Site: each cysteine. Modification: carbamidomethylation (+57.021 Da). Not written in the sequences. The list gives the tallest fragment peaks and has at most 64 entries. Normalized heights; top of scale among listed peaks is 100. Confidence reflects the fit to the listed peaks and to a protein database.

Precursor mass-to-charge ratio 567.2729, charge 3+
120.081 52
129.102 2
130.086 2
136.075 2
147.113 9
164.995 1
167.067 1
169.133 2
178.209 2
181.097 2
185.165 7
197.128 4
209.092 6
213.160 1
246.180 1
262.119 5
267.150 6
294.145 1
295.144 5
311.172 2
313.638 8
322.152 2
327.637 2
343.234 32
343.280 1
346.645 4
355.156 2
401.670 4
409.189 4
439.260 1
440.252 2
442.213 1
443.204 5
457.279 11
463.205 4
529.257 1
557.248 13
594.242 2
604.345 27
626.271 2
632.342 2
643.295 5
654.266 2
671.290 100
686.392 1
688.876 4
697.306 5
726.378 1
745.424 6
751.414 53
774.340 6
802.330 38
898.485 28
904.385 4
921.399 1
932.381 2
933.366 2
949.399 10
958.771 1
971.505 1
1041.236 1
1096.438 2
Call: [Glu->pyro-Glu]-EPPHNNMFFFNPVK
Estimated probability: 75%
Other contenders: none found
Annotation:
147.113: y1
246.180: y2
343.234: y3
457.279: y4
604.345: y5
751.414: y6
898.485: y7
209.092: b2
443.204: b4
557.248: b5
671.290: b6
802.330: b7
401.670: b7++
949.399: b8
129.102: y1-H2O
130.086: y1-NH3
440.252: y4-NH3
654.266: b6-NH3
327.637: b6-NH3++
932.381: b8-NH3
181.097: a2
643.295: a6
774.340: a7
921.399: a8
169.133: int PV-CO
197.128: int PV
262.119: int FN
267.150: int FF-CO
295.144: int FF
311.172: int NPV
409.189: int FFN
442.213: int FFF
463.205: int PHNN
594.242: int PHNNM
120.081: imm F

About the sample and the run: Species in the dataset: Spodoptera frugiperda and Trichoplusia ni. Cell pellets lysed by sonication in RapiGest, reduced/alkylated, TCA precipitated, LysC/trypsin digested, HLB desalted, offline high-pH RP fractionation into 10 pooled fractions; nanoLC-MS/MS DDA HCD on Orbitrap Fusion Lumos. Recorded for this sample: strain: High Five; material: cells; extract: tryptic peptides, high pH reversed-phase prefractionated; method: MaxQuant Andromeda peak list, HCD FTMS. Proteolysis was carried out with trypsin. Fragment peaks have been charge-reduced to 1+ wherever their charge could be determined.